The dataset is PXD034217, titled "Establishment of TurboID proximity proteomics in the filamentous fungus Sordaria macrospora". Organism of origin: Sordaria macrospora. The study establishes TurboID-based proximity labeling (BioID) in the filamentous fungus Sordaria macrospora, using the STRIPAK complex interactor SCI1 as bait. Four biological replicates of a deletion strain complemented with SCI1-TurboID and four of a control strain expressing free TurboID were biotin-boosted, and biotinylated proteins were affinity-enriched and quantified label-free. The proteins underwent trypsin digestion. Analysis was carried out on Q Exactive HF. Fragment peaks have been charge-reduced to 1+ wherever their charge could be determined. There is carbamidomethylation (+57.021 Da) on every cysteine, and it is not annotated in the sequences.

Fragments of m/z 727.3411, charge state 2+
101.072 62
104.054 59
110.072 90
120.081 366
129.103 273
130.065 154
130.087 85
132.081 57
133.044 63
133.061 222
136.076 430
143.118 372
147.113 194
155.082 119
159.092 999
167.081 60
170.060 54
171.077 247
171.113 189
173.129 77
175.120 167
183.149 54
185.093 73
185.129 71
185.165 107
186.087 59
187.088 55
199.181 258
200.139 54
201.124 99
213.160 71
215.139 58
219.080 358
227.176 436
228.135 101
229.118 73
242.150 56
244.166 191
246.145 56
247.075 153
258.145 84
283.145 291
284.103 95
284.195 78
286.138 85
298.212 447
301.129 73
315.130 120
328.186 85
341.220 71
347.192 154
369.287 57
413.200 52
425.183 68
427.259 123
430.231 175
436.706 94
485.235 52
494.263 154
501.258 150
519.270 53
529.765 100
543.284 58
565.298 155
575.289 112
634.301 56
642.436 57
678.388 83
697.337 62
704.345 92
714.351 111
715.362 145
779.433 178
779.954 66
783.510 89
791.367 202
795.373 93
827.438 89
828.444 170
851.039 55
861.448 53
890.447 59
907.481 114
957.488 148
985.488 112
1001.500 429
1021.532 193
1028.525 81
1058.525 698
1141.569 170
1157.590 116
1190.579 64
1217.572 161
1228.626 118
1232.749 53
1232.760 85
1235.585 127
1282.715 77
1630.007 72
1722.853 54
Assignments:
101.072 → Q immonium
104.054 → M immonium
120.081 → F immonium
129.103 → y1-H2O
130.087 → y1-NH3
147.113 → y1
159.092 → W immonium
219.080 → a2
247.075 → b2
258.145 → y2-H2O
347.192 → y3
494.263 → y4
565.298 → y5
678.388 → y6
779.433 → y7
907.481 → y8
1021.532 → y9
1190.579 → y10-NH3
Peptide call: DMWNQTLAFAEK
Assignment confidence: very strong
Alternative assignments: none close
Modifications: none | Chemical formula: C65H96N16O20S | Calculated monoisotopic mass: 1452.6708 Da | Error: -2.1 ppm | Matched intensity: 26% | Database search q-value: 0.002 | Organism: Sordaria macrospora | Measured neutral mass: 1452.668 Da | Order taken from the database: D1-M2, A10-E11